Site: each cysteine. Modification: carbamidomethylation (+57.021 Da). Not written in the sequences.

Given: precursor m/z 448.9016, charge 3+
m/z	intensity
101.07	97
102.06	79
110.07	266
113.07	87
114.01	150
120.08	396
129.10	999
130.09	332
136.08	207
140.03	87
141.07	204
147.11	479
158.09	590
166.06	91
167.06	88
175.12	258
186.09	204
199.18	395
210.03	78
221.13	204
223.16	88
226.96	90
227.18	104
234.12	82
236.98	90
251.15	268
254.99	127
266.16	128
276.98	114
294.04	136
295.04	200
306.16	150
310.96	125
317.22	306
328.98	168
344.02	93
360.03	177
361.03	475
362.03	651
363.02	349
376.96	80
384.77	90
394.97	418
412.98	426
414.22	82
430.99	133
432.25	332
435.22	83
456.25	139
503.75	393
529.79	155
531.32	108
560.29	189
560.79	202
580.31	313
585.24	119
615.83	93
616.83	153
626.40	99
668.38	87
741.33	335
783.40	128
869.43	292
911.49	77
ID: NATFKDHVN[Deamidated]GIK [99%]
Calculated monoisotopic mass: 1343.6834 Da
Bond coverage: 10 of 11
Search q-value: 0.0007
Source protein: 60S ribosomal protein L29 (Esi_0095_0023, D8LU40)
Position in protein: 11-22
Ion assignments: {"y1": 147.11, "y3": 317.22, "y4": 432.25, "y5": 531.32, "y5 2+": 266.16, "y6": 668.38, "y7": 783.40, "y8": 911.49, "y8 2+": 456.25, "y9 2+": 529.79, "y10 2+": 580.31, "y11 2+": 615.83, "b2": 186.09, "y1-H2O": 129.10, "y1-NH3": 130.09, "a2": 158.09, "imm. H": 110.07, "imm. F": 120.08}

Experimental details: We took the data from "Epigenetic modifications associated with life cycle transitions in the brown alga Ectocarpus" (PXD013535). Biological source: Ectocarpus siliculosus. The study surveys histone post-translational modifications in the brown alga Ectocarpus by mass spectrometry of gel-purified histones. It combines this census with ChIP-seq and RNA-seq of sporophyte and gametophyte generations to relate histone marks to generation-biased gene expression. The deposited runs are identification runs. Sample conditions: strain: Ec32; material: histones from isolated nuclei; extract: acid-extracted histones, SDS-PAGE gel band, protease digest. Protein cleavage by trypsin. Acquisition details: instrument Q Exactive HF-X, fragmentation HCD.